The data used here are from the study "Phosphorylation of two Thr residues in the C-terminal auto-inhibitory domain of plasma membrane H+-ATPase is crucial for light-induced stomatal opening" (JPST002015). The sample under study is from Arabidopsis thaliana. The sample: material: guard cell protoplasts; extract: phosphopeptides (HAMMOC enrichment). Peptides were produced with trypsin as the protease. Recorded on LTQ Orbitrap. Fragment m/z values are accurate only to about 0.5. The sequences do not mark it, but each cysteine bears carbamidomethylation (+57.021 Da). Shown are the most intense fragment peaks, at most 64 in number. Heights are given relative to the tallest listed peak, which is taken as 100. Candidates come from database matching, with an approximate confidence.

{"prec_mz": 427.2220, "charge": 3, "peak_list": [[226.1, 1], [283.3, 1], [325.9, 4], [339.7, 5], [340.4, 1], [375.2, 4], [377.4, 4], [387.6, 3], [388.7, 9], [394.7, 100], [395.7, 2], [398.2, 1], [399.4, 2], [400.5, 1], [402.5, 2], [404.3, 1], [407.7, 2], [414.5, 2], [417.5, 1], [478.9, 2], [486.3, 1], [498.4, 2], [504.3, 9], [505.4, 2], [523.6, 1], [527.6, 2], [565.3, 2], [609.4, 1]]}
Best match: RKPS(+79.97)GGIESLR - 0.99
Mods: phosphorylation on S4
Calculated mass: 1278.6445 Da
Intensity explained: 77%
Backbone bonds with an ion: 2 of 10
Observed mass: 1278.644 Da
Order taken from the database: R1-I7, S9-R11
Marked peaks:
394.7  precursor-H3PO4+++
388.7  b7++
504.3  y4
339.7  b7-H3PO4++
375.2  y3
565.3  b6-H3PO4
505.4  y4 M+1